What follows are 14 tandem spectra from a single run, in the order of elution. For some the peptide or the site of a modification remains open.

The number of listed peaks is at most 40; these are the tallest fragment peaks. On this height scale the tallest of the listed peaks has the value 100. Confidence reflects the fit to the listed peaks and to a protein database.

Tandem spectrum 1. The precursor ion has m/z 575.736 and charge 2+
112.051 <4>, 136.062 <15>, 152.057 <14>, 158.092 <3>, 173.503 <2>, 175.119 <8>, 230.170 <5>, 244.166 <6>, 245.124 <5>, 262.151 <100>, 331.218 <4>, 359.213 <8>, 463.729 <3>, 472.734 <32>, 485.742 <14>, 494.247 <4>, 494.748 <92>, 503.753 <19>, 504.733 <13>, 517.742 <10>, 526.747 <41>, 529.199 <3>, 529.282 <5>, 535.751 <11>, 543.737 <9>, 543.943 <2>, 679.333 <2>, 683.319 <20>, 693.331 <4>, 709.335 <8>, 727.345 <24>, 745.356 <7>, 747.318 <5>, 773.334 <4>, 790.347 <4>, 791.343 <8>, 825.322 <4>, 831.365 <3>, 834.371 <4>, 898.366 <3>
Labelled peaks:
175.119,y1
262.151,y2
359.213,b1
158.092,y1-NH3
245.124,y2-NH3
529.282,b3-H3PO4
791.343,b5-H3PO4
825.322,b5-CH4SO
331.218,a1
526.747,p-H3PO4^2
543.737,p-CH4SO^2
230.170,whole tag
Call: [TMT6plex]-ETS[Phospho]M[Oxidation]DSR (more likely than not, 70%); else [TMT6plex]-ET[Phospho]SM[Oxidation]DSR (less likely, 30%)
The fragments leave the site open.
Source protein: PC4 and SFRS1-interacting protein (PSIP1, O75475)

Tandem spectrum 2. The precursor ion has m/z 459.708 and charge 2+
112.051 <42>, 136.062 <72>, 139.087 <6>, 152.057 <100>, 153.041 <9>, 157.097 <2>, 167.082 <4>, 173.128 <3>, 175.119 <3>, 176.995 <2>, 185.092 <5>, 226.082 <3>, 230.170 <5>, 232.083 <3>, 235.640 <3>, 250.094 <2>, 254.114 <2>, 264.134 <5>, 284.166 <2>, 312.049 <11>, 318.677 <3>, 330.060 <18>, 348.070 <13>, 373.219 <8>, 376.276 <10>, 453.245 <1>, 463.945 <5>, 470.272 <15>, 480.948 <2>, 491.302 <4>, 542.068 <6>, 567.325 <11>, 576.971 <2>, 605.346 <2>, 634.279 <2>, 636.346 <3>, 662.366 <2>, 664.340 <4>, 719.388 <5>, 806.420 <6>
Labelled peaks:
175.119,y1
373.219,y3
470.272,y4
235.640,y4^2
567.325,y5
284.166,y5^2
453.245,y4-NH3
254.114,b2-H3PO4
Call: [Acetyl]-QT[Phospho]PPPTR (highly likely, 90%)
PTMs: acetylation on the N-terminus and phosphorylation on T2; Formula: C36H60N11O15P; Backbone bonds with an ion: 4 of 6; Order not fixed by the main ion series: Q1-T2, P5-T6

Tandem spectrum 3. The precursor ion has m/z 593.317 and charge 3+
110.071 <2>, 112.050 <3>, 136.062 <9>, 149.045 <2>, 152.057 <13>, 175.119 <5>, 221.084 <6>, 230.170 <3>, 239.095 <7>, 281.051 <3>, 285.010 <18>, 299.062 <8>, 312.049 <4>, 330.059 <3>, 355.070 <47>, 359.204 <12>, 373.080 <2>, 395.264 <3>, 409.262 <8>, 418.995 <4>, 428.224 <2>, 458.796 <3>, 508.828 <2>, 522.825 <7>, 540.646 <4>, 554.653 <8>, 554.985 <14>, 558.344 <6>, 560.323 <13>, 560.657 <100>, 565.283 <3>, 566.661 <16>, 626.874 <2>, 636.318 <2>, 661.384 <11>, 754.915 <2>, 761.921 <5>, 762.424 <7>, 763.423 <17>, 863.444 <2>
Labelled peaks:
175.119,y1
359.204,y3
409.262,b3^2
458.796,b4^2
522.825,b5^2
558.344,b6^2
626.874,b7^2
428.224,y4-H3PO4
565.283,y5-H3PO4
636.318,y6-H3PO4
863.444,y8-H3PO4
661.384,b8-H3PO4^2
560.657,p-H3PO4^3
110.071,Imm-H
230.170,whole tag
Call: [TMT6plex]-K[TMT6plex]TEVQAHS[Phospho]PSR (almost certain, 99%)
PTMs: a TMT 6/10/11-plex tag on the N-terminus, a TMT 6/10/11-plex tag on K1 and phosphorylation on S8; Formula: C67[13C]8H127N20[15N]2O25P; Backbone bonds with an ion: 7 of 10; Source protein: Microtubule-associated protein 2 (MAP2, P11137); Order not fixed by the main ion series: K1-E3, P9-S10

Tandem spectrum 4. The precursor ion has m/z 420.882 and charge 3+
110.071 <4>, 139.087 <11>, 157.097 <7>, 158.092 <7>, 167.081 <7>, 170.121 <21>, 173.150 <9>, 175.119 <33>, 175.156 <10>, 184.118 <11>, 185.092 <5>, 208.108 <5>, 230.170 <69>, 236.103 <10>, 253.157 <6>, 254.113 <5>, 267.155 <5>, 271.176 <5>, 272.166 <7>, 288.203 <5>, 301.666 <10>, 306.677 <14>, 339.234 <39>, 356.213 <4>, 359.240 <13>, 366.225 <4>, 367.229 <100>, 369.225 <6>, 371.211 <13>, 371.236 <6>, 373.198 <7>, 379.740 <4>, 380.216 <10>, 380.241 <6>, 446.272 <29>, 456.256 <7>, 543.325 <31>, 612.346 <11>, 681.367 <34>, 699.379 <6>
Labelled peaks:
175.119,y1
288.203,y2
359.240,y3
446.272,y4
543.325,y5
272.166,y5^2
367.229,b1
184.118,b1^2
158.092,y1-NH3
271.176,y2-NH3
612.346,y6-H3PO4
306.677,y6-H3PO4^2
699.379,y7-H3PO4
267.155,b3-H2O^2
339.234,a1
157.097,internal PS-CO
167.081,internal PS-H2O
185.092,internal PS
110.071,Imm-H
230.170,whole tag
Call: [TMT6plex]-HPSS[Phospho]PSALR (highly likely, 85%); else [TMT6plex]-HPS[Phospho]SPSALR (less likely, 10%)
The fragments leave the site open.
PTMs: a TMT 6/10/11-plex tag on the N-terminus and phosphorylation on S4; Formula: C48[13C]4H87N15[15N]O18P; Backbone bonds with an ion: 6 of 8; Source protein: Vinexin (SORBS3, O60504); Order not fixed by the main ion series: P2-S4

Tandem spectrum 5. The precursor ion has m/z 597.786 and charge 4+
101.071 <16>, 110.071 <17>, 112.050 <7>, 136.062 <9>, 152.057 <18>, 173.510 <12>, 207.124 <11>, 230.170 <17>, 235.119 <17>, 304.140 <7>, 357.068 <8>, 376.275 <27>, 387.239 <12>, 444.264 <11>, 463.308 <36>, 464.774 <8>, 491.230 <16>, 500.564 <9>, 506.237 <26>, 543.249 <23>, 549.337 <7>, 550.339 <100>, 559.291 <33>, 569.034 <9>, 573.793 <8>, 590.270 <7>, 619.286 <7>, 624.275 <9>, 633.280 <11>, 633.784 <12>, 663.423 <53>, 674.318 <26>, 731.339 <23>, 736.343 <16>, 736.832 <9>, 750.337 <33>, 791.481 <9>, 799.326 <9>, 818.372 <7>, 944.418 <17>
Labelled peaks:
376.275,y1
463.308,y2
550.339,y3
663.423,y4
791.481,y5
464.774,y6^2
444.264,b2
559.291,b3
674.318,b4
731.339,b5
818.372,b6
799.326,b13^2
387.239,y5-H2O^2
944.418,b8-H3PO4
633.280,b11-H3PO4^2
750.337,b13-H3PO4^2
207.124,internal PH-CO
235.119,internal PH
101.071,Imm-Q
110.071,Imm-H
230.170,whole tag
633.784,b11-H3PO4^2 isotope
Call: [TMT6plex]-DVDDGSGS[Phospho]PHSPHQLSSK[TMT6plex] (more likely than not, 70%); else [TMT6plex]-DVDDGSGSPHS[Phospho]PHQLSSK[TMT6plex] (less likely, 25%)
The fragments leave the site open.
Source protein: Serine/threonine-protein kinase WNK1 (WNK1, Q9H4A3)

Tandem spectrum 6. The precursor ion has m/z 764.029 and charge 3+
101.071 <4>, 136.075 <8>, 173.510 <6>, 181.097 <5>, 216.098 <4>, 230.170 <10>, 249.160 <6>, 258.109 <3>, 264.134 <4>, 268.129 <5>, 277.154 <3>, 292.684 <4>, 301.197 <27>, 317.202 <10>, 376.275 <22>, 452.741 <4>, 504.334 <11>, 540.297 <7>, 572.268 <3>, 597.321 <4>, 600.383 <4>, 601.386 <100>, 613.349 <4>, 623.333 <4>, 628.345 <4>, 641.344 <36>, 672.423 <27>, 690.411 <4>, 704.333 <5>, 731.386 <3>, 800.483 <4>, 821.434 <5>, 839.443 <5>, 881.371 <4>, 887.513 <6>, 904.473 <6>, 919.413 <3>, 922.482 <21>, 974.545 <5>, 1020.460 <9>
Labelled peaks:
376.275,y1
504.334,y2
601.386,y3
301.197,y3^2
672.423,y4
800.483,y5
887.513,y6
974.545,y7
317.202,b1
292.684,y3-NH3^2
628.345,y10-H3PO4^2
540.297,b4-H3PO4
641.344,b5-H3PO4
839.443,b7-H3PO4
919.413,b7-H2O
1020.460,b8-H3PO4
216.098,internal SQ
572.268,internal PTSSQA
101.071,Imm-Q
230.170,whole tag
Call: [TMT6plex]-SPGS[Phospho]TPTT[Phospho]PTSSQAPQK[TMT6plex] (about even, 50%); else [TMT6plex]-SPGST[Phospho]PTT[Phospho]PTSSQAPQK[TMT6plex] (about even, 40%)
The fragments leave the site open.
Source protein: Nuclear pore complex protein Nup214 (NUP214, P35658)

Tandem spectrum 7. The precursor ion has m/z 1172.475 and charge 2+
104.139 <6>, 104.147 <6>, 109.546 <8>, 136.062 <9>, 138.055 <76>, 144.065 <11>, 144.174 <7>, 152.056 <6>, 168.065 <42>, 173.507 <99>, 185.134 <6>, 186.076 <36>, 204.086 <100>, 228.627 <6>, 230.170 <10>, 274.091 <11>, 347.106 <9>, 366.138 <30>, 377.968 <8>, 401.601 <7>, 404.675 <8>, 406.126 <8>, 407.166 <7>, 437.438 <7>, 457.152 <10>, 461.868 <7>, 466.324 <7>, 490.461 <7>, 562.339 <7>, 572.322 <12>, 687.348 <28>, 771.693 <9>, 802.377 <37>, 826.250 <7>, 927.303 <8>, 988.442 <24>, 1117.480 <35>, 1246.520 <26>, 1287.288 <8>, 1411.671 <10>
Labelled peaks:
572.322,b4
687.348,b5
802.377,b6
988.442,b8
1117.480,b9
1246.520,b10
406.126,internal EEM[Oxidation]
230.170,whole tag
Call: [TMT6plex]-SGPTDDGEEEM[Oxidation]EEDTVTNGS (highly likely, 90%)
PTMs: a TMT 6/10/11-plex tag on the N-terminus and oxidation on M11; Formula: C88[13C]4H143N22[15N]O46S; Backbone bonds with an ion: 6 of 19; Source protein: U2 small nuclear ribonucleoprotein A' (SNRPA1, P09661); Order not fixed by the main ion series: S1-T4, G7-E8, M11-S20

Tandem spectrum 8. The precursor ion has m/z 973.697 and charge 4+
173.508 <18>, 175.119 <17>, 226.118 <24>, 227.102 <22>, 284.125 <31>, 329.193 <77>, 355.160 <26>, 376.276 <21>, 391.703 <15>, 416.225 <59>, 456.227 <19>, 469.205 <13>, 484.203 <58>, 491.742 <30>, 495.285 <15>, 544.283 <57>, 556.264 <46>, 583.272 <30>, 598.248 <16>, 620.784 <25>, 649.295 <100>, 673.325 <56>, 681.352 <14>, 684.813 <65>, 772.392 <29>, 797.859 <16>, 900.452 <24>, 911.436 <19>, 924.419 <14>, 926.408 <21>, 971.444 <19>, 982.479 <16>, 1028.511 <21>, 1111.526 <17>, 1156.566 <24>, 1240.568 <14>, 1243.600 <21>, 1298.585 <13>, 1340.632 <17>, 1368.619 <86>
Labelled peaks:
175.119,y1
329.193,y3
416.225,y4
544.283,y6
673.325,y7
772.392,y8
900.452,y9
1028.511,y10
1156.566,y12
1243.600,y13
971.444,y20^2
495.285,b3
681.352,b5
391.703,b6^2
911.436,b7
456.227,b7^2
982.479,b8
491.742,b8^2
1111.526,b9
556.264,b9^2
1240.568,b10
620.784,b10^2
649.295,b11^2
1368.619,b12
684.813,b12^2
797.859,b14^2
926.408,b17^2
1340.632,a12
226.118,internal PQ
227.102,internal PE
284.125,internal PEG
355.160,internal EGAP
469.205,internal PQGGE
484.203,internal PEGAE
583.272,internal PEGAEV
598.248,internal PQGGEE
Call: [TMT6plex]-GAHGETEAEEGAPEGAEVPQGGEETSGAQQVEGASPGR (almost certain, 99%)
PTMs: a TMT 6/10/11-plex tag on the N-terminus; Formula: C155[13C]4H248N47[15N]O66; Backbone bonds with an ion: 22 of 37; Source protein: Chloride intracellular channel protein 6 (CLIC6, Q96NY7); Order not fixed by the main ion series: G1-H3, G4-E5, P13-E14, G15-E17, P19-T25, G27-A28, G33-A34, P36-G37

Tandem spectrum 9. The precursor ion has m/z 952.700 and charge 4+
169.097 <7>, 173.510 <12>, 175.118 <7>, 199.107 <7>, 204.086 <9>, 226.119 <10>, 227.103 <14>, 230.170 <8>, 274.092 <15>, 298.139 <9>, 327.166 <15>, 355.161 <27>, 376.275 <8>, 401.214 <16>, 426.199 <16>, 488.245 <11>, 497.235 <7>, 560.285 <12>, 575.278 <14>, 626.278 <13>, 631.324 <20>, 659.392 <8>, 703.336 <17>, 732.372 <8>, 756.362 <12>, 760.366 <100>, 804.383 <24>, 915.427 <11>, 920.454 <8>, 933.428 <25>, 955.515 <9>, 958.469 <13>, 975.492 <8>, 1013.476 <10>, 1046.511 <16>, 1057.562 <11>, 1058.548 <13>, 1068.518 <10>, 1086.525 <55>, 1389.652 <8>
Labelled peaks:
175.118,y1
401.214,y3
488.245,y4
575.278,y5
703.336,y7
804.383,y8
933.428,y9
1046.511,y10
1389.652,y13
1013.476,y20^2
560.285,b3
631.324,b4
760.366,b5
958.469,b7
1086.525,b8
1068.518,b8-H2O
732.372,a5
169.097,internal AP
199.107,internal PT
226.119,internal QP
227.103,internal EP
298.139,internal AEP
327.166,internal PTQ
355.161,internal QPE
426.199,internal QAEP
497.235,internal PEQAA
626.278,internal PEQAAE
230.170,whole tag
Call: [TMT6plex]-DSQAEPTQPEQAAEAPAEGGPQTNQLETGASSPER (highly likely, 90%)
PTMs: a TMT 6/10/11-plex tag on the N-terminus; Formula: C153[13C]4H248N45[15N]O64; Backbone bonds with an ion: 15 of 34; Source protein: Zinc finger and BTB domain-containing protein 20 (ZBTB20, Q9HC78); Order not fixed by the main ion series: D1-Q3, P6-T7, P9-A15, P16-Q22, T23-Q25, G29-A30, P33-E34

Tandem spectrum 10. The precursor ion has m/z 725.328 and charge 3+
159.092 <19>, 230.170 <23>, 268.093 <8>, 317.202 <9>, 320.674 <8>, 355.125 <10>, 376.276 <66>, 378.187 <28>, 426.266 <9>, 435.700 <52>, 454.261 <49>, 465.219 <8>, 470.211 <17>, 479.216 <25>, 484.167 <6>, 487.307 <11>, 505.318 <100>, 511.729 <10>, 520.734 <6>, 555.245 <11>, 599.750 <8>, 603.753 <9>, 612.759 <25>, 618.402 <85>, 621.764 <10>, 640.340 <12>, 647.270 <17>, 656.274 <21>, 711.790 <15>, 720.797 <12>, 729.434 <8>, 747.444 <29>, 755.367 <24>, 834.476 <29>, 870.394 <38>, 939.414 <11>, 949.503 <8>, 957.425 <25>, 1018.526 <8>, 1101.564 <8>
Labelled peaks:
376.276,y1
505.318,y2
618.402,y3
747.444,y4
834.476,y5
949.503,y6
317.202,b1
454.261,b2
640.340,b3
320.674,b3^2
755.367,b4
378.187,b4^2
870.394,b5
435.700,b5^2
957.425,b6
479.216,b6^2
487.307,y2-H2O
729.434,y4-H2O
1018.526,y7-H3PO4
939.414,b6-H2O
470.211,b6-H2O^2
520.734,b7-H2O^2
621.764,b9-H3PO4^2
426.266,a2
159.092,Imm-W
230.170,whole tag
Call: [TMT6plex]-SHWDDSTS[Phospho]DSELEK[TMT6plex] (about even, 55%); else [TMT6plex]-SHWDDST[Phospho]SDSELEK[TMT6plex] (less likely, 35%); else [TMT6plex]-SHWDDS[Phospho]TSDSELEK[TMT6plex] (less likely, 5%)
The fragments leave the site open.
Source protein: Microtubule-associated protein 1A (MAP1A, P78559)

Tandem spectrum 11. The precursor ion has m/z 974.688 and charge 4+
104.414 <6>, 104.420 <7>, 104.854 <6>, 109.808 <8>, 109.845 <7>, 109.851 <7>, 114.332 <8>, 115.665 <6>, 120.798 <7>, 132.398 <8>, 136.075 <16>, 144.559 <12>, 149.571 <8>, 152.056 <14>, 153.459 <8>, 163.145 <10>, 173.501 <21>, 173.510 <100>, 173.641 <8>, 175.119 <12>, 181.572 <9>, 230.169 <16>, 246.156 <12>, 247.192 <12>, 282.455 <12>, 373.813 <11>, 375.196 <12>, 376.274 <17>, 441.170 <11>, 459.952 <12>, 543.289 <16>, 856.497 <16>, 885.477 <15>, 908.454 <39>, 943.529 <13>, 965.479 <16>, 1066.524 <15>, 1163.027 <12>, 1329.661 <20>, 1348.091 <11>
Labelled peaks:
175.119,y1
246.156,y2
375.196,y3
908.454,y10
965.479,y11
1066.524,y12
543.289,b3
856.497,b6
943.529,b7
1329.661,b11
230.169,whole tag
Call: [TMT6plex]-TPDLSLSADEAGLS[Phospho]DTEC[Carbamidomethyl]ADPFEVTGPGGPGPAEAR (about even, 60%); else [TMT6plex]-TPDLSLSADEAGLSDT[Phospho]EC[Carbamidomethyl]ADPFEVTGPGGPGPAEAR (less likely, 25%); else other (less likely, 15%)
The fragments leave the site open.
Source protein: Formin-2 (FMN2, Q9NZ56)

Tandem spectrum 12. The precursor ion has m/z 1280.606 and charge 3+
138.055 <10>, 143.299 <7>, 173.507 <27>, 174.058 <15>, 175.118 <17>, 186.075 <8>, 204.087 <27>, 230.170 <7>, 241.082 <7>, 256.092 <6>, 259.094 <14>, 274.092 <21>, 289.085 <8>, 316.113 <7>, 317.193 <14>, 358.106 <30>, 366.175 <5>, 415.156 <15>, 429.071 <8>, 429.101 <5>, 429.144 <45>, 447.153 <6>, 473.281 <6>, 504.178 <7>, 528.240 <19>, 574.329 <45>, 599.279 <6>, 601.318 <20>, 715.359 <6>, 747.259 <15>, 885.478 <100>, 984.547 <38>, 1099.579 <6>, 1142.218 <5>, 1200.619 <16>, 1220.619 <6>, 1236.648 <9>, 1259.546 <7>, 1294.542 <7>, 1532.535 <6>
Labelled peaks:
175.118,y1
317.193,y3
473.281,y5
574.329,y6
885.478,y9
984.547,y10
1099.579,y11
1200.619,y12
1236.648,y22^2
174.058,b1
289.085,b2
447.153,b4
504.178,b5
747.259,b7
358.106,b3-H2O
429.144,b4-H2O
230.170,whole tag
Call: [Acetyl]-MDSAGQDINLNS[Phospho]PNK[TMT6plex]GLLSDSMTDVPVDTGVAAR (highly likely, 85%); else other (less likely, 15%)
PTMs: acetylation on the N-terminus, phosphorylation on S12 and a TMT 6/10/11-plex tag on K15; Formula: C153[13C]4H261N43[15N]O61PS2; Backbone bonds with an ion: 14 of 33; Source protein: Tumor protein D54 (TPD52L2, O43399); Order not fixed by the main ion series: S3-A4, Q6-D7, I8-S12, P13-M22, P26-D28, G30-V31

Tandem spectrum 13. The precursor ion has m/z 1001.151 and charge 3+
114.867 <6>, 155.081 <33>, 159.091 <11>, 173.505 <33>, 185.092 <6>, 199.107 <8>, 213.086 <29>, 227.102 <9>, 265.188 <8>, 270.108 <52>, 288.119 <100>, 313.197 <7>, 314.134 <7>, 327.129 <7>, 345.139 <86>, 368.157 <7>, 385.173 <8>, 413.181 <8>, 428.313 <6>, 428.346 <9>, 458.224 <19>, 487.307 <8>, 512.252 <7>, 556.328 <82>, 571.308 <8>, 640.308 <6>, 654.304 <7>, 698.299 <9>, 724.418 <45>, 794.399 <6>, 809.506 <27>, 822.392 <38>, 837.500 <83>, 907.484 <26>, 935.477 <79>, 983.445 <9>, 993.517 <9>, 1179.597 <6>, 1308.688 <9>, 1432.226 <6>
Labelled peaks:
288.119,y3
345.139,y4
458.224,y5
571.308,y6
487.307,b3
654.304,b4
822.392,b6
935.477,b7
270.108,y3-H2O
327.129,y4-H2O
556.328,b4-H3PO4
724.418,b6-H3PO4
837.500,b7-H3PO4
1308.688,b12-H3PO4
794.399,a6
907.484,a7
155.081,internal GP
185.092,internal SP
199.107,internal PT
213.086,internal PD
227.102,internal PE
314.134,internal ESP
385.173,internal PTGE
413.181,internal PEW
512.252,internal PEWV
640.308,internal PEWVQ
159.091,Imm-W
Call: [TMT6plex]-GTVS[Phospho]PALPTGESPEWVQEQGALLGPDG (highly likely, 90%)
PTMs: a TMT 6/10/11-plex tag on the N-terminus and phosphorylation on S4; Formula: C126[13C]4H203N31[15N]O47P; Backbone bonds with an ion: 8 of 26; Source protein: Zinc finger protein 358 (ZNF358, Q9NW07); Order not fixed by the main ion series: G1-V3, P5-A6, P8-A21, P25-G27

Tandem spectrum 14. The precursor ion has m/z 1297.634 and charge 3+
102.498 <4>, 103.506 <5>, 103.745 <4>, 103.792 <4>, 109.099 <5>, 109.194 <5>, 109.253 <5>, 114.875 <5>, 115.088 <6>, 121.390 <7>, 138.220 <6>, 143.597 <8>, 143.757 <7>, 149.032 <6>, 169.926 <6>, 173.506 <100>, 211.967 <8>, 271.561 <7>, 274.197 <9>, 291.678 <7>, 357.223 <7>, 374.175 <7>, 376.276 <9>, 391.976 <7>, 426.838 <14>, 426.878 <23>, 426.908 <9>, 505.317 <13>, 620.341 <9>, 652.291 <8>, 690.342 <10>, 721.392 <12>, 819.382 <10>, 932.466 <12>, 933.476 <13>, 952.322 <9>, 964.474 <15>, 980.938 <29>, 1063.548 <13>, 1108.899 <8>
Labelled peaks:
376.276,y1
505.317,y2
620.341,y3
721.392,y4
964.474,y6
1063.548,y7
690.342,b4
819.382,b5
932.466,b6
933.476,b6 isotope
Call: [TMT6plex]-QM[Oxidation]GQEIGNELDEQNEIIDDLANLVENTDEK[TMT6plex] (highly likely, 90%)
PTMs: a TMT 6/10/11-plex tag on the N-terminus, oxidation on M2 and a TMT 6/10/11-plex tag on K30; Formula: C156[13C]8H266N40[15N]2O64S; Backbone bonds with an ion: 9 of 29; Source protein: Syntaxin-8 (STX8, Q9UNK0); Order not fixed by the main ion series: Q1-Q4, G7-L23, E25-N26

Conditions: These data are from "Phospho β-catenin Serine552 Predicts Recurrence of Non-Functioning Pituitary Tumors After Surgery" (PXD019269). The sample was obtained from Homo sapiens. Phosphoproteomic comparison of non-functioning pituitary neuroendocrine tumours grouped as non-invasive/non-recurrent, invasive and recurrent, aiming to find phosphorylation markers of recurrence after surgery. Tumour lysates were pooled per subgroup, TMT 4-plex labelled, combined, fractionated into 12 fractions and each fraction run in duplicate. SDS lysis of frozen tumour tissue, pooling per subgroup, trypsin digestion, TMT 4-plex labelling, basic pH RP fractionation into 12 fractions, TiO2 phosphopeptide enrichment; nanoLC-MS/MS on Orbitrap Fusion/Velos, HCD, data-dependent. Experimental condition: material: pituitary tumour tissue; clinical group: non-functioning pituitary tumour; extract: TiO2 phosphopeptide enrichment; tmt channels: non-invasive/non-recurrent (126), invasive (127, 129), recurrent (130); fraction: bRPLC fraction 7. Protein digestion was performed with trypsin. The experiment used HCD for fragmentation.